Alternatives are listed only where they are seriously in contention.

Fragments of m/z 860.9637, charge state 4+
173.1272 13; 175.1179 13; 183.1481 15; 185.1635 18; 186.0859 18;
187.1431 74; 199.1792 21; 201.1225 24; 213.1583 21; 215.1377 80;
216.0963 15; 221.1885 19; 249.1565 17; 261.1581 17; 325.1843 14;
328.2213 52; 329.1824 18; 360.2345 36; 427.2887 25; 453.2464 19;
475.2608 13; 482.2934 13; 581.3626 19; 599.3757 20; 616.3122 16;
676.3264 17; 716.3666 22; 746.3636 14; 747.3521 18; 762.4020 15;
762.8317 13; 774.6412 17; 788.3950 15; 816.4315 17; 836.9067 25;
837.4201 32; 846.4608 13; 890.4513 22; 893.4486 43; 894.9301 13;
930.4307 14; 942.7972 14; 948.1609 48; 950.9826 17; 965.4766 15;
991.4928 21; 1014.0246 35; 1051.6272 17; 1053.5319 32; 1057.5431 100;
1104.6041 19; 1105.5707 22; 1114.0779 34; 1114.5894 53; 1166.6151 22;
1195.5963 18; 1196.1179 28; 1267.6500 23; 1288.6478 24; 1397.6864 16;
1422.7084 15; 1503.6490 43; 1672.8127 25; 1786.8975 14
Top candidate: TLLVTAPGLGQYISGAILFEETLYQSTVDGRK (confidence 0.99)
PTMs: none
Share of listed intensity explained: 65%
Bond coverage: 17 of 31
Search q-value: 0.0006
Neutral mass: 3439.826 Da
Stretches of unproven order: T1-L2, T5-A6, P7-Q11, G15-I17, F19-E21, S26-V28, G30-K32
What each peak is:
173.1272 13 = internal-VT-28; 175.1179 13 = none; 183.1481 15 = none; 185.1635 18 = internal-LV-28; 186.0859 18 = internal-GQ;
187.1431 74 = a2; 199.1792 21 = none; 201.1225 24 = internal-VT; 213.1583 21 = internal-LV; 215.1377 80 = b2;
216.0963 15 = internal-QS; 221.1885 19 = none; 249.1565 17 = none; 261.1581 17 = internal-LF; 325.1843 14 = internal-PGLG;
328.2213 52 = b3; 329.1824 18 = y6-18^2; 360.2345 36 = y3; 427.2887 25 = b4; 453.2464 19 = internal-PGLGQ;
475.2608 13 = y4; 482.2934 13 = none; 581.3626 19 = b6-18; 599.3757 20 = b6; 616.3122 16 = none;
676.3264 17 = none; 716.3666 22 = none; 746.3636 14 = none; 747.3521 18 = none; 762.4020 15 = y7;
762.8317 13 = none; 774.6412 17 = none; 788.3950 15 = none; 816.4315 17 = none; 836.9067 25 = y14^2;
837.4201 32 = none; 846.4608 13 = none; 890.4513 22 = y8; 893.4486 43 = y15^2; 894.9301 13 = none;
930.4307 14 = none; 942.7972 14 = none; 948.1609 48 = y26^3; 950.9826 17 = none; 965.4766 15 = none;
991.4928 21 = none; 1014.0246 35 = y18^2; 1051.6272 17 = b11; 1053.5319 32 = y9; 1057.5431 100 = y19^2;
1104.6041 19 = none; 1105.5707 22 = y20-17^2; 1114.0779 34 = y20^2; 1114.5894 53 = y20^2 iso1; 1166.6151 22 = y10;
1195.5963 18 = y21^2; 1196.1179 28 = none; 1267.6500 23 = y11; 1288.6478 24 = none; 1397.6864 16 = none;
1422.7084 15 = none; 1503.6490 43 = none; 1672.8127 25 = y14; 1786.8975 14 = none

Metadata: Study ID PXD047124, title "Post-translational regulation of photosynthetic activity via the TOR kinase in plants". The biological source of the sample is Nicotiana benthamiana. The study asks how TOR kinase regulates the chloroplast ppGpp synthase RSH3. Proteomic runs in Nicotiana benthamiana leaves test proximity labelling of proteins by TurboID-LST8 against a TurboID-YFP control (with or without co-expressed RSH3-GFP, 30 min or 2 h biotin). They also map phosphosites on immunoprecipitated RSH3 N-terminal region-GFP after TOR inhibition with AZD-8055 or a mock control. The sample: material: leaf; treatment: AZD-8055 (TOR inhibitor); dose: 10 µM. Digestion enzyme: trypsin. Recorded with HCD fragmentation (instrument: Q Exactive).